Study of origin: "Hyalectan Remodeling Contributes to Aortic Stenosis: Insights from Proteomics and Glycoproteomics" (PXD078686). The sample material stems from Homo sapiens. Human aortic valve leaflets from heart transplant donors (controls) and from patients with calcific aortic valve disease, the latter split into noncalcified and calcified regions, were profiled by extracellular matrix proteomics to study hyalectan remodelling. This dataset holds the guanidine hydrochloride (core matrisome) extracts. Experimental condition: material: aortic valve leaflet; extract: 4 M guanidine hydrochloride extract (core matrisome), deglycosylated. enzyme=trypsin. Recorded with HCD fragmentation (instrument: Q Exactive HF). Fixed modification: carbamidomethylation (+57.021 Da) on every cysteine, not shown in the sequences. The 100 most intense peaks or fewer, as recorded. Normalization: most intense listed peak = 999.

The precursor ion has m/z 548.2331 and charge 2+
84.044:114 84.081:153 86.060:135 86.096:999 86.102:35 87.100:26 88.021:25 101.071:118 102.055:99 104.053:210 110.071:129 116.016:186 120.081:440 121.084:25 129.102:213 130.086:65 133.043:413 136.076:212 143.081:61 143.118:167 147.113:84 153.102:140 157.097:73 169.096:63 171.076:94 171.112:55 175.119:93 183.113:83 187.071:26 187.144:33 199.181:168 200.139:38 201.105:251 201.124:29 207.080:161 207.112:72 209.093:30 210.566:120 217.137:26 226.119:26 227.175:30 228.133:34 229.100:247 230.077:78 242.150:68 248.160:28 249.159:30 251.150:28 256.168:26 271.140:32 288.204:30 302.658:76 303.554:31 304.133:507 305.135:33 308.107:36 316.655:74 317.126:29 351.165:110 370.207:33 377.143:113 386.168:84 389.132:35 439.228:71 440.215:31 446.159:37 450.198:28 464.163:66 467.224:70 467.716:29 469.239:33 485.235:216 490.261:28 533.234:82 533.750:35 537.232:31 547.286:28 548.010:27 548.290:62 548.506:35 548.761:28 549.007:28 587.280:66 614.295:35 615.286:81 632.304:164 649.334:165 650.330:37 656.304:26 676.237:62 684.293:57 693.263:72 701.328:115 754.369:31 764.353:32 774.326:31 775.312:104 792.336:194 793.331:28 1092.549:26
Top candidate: VGVNDFCPMG (0.99)
Modifications: only the fixed ones
Chemical formula: C46H70N12O15S2
Mass error: -0.8 ppm
Share of listed intensity explained: 34%
Bond coverage: 7 of 9
Measured neutral mass: 1094.452 Da
Assigned peaks:
ion	m/z
imm(M)	104.053
imm(F)	120.081
imm(F) 13C	121.084
a_2	129.102
imm(C(cam))	133.043
b_2	157.097
y_2	207.080
b_3	256.168
internal-GVN	271.140
y_3	304.133
y_3 13C	305.135
b_4	370.207
internal-NDF	377.143
internal-GVND	386.168
internal-CPM	389.132
y_4	464.163
b_5-H2O	467.224
b_5	485.235
b_6-H2O	614.295
b_6	632.304
b_7-H2O	774.326
b_7-NH3	775.312
b_7	792.336